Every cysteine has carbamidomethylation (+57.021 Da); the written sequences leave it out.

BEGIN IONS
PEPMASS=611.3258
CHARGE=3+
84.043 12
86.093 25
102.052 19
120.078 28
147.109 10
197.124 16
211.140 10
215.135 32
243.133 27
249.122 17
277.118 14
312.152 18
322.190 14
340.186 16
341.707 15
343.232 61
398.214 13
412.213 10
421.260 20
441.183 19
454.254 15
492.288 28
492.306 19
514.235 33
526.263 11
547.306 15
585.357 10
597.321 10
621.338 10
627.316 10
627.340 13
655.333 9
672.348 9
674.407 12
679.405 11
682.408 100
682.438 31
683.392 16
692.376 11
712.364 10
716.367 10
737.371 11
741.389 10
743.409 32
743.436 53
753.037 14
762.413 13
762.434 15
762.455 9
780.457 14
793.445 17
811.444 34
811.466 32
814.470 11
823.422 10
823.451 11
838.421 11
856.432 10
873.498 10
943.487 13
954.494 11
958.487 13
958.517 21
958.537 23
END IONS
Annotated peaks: 84.043 -> imm. E-H2O; 120.078 -> imm. F; 215.135 -> a2; 243.133 -> b2; 312.152 -> b3-H2O; 340.186 -> int. EPL; 341.707 -> y6^2; 343.232 -> y3; 585.357 -> y5; 672.348 -> b7; 682.408 -> y6; 793.445 -> y7-H2O; 811.444 -> y7; 856.432 -> b9-H2O; 958.517 -> y8
Sequence: LESLSAATTFEPLEPVK (highly likely, 90%)
Elemental formula: C83H134N18O28; Monoisotopic mass: 1830.9615 Da; Precursor mass error: -3.2 ppm; Backbone bonds with an ion: 7 of 16; Protein match: Nuclear pore complex protein Nup93 (NUP93, Q8N1F7); Location: 78-94; Taxon: Homo sapiens; Order not shown by the fragments: L1-E2, S3-A7, L13-E14, P15-K17

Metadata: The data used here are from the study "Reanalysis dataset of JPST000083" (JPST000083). The sample under study is from Homo sapiens. Experimental condition: strain: 414C2 induced pluripotent stem cell line; material: cells. Digestion of the proteins employed trypsin. Data were collected on TripleTOF 5600.